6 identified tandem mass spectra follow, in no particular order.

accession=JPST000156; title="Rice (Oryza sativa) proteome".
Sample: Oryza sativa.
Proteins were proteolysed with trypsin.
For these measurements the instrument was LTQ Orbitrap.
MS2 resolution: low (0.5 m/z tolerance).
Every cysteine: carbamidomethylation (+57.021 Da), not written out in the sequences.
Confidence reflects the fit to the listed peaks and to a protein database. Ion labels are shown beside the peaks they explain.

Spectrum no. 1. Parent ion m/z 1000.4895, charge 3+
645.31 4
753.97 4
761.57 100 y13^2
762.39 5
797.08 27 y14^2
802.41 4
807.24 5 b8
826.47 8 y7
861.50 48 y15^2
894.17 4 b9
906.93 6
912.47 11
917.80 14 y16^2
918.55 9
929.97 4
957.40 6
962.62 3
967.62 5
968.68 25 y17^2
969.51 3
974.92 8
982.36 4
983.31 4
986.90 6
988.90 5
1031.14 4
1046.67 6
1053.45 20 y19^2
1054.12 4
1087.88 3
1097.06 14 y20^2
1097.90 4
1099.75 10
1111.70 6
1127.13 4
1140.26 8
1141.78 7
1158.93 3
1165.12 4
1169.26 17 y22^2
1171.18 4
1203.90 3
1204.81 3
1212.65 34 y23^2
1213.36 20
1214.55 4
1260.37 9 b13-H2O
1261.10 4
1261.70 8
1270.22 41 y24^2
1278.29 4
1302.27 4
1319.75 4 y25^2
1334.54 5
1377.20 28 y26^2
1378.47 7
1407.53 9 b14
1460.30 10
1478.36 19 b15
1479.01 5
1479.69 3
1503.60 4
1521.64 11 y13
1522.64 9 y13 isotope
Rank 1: VFDVDSGSSVATLEAPPSEVWGIQFHPK
Probability: 99%
Chemical formula: C137H203N33O43; Share of listed intensity explained: 65%; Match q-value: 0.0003

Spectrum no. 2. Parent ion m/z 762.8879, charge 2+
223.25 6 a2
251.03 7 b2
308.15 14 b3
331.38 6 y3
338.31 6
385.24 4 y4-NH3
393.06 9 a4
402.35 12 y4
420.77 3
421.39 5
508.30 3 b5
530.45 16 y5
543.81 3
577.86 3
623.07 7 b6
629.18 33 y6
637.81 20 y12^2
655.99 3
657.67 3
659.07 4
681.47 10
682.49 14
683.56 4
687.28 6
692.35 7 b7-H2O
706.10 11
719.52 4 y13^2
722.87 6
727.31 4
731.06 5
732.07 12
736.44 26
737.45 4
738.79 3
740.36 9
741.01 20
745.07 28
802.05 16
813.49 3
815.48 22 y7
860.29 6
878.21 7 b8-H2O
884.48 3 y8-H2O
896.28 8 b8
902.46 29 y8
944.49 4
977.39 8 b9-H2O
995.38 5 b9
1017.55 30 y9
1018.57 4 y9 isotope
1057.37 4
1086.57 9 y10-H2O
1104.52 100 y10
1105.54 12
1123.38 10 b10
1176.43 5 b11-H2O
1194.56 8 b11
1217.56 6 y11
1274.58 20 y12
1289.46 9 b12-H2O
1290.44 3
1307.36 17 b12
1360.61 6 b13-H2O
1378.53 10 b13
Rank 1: SYGLSDSWVQALAK
Probability: 99%
Chemical formula: C69H105N17O22; Share of listed intensity explained: 66%; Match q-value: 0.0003

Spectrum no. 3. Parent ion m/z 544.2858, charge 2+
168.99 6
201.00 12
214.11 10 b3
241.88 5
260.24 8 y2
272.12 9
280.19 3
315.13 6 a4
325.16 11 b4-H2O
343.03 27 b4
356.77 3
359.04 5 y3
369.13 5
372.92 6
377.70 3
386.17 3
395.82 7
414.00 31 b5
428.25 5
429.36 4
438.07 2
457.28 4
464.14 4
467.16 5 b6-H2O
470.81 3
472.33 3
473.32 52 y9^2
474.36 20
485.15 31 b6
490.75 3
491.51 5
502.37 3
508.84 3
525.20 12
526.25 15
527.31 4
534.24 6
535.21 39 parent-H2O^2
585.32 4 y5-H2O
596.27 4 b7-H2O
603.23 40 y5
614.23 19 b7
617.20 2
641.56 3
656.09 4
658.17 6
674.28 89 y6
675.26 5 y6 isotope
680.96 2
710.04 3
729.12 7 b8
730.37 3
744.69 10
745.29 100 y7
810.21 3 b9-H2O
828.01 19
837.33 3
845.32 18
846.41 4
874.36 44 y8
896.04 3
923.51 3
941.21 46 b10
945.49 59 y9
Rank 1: AAAEAAEDVLK
Probability: 99%
Chemical formula: C46H78N12O18; Share of listed intensity explained: 73%; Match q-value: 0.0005

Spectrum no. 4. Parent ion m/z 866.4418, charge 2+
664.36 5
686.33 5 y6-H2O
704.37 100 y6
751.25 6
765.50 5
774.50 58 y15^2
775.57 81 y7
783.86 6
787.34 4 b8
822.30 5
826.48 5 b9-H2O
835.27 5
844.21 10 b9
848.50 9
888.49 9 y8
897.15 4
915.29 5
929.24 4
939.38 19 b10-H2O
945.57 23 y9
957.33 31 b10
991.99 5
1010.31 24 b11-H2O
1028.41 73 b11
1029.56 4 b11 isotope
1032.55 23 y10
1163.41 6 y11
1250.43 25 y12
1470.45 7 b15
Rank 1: ALPTVSMSGLAPMDVSR
Probability: 99%
Chemical formula: C73H126N20O24S2; Share of listed intensity explained: 90%; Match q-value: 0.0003

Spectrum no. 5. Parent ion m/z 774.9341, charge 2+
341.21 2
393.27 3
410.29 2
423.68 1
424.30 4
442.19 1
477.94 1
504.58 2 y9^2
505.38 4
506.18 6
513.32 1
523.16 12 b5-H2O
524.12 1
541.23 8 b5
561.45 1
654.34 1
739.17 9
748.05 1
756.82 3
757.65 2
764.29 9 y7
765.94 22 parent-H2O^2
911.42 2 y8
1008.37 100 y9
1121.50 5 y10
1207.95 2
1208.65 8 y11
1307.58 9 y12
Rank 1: QIVSLPFPYQTAGK
Probability: 99%
Chemical formula: C73H113N17O20; Share of listed intensity explained: 80%; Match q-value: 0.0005

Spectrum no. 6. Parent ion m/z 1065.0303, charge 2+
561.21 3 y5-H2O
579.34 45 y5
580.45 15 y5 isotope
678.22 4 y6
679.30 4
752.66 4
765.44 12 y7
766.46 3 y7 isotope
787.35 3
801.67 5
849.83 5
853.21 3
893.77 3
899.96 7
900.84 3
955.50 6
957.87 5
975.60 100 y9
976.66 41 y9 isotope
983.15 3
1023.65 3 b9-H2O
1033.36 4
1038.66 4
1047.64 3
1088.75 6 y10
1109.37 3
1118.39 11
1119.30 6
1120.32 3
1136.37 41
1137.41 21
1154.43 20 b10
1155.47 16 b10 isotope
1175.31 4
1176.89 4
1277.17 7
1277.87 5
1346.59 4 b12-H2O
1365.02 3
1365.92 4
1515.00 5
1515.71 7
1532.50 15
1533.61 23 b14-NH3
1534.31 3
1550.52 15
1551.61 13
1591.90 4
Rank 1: FYDIEGQTSIPLSVPSGYR
Probability: 90%
Chemical formula: C97H145N23O31; Share of listed intensity explained: 56%; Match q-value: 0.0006